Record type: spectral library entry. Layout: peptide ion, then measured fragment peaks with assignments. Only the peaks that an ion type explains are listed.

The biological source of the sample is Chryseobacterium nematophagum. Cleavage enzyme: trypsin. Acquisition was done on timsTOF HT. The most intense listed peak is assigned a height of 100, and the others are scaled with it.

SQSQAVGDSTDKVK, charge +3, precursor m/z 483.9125
(287.13 11.1%) int SQA; (374.27 7.3%) y3; (386.20 3.6%) int SQAV; (414.16 2.7%) b4-NH3; (489.30 6.7%) y4;
(502.22 11.4%) b5; (510.27 5.1%) y10 2+; (565.79 2.6%) y11-NH3 2+; (590.35 9.4%) y5; (640.31 6.6%) b7-H2O;
(677.38 29.2%) y6; (774.40 2.7%) y7-H2O; (792.41 10.4%) y7; (831.42 6.6%) y8-H2O; (849.43 100.0%) y8;
(948.50 22.2%) y9; (1019.53 27.2%) y10; (1234.62 24.2%) y12
Confidence: near certain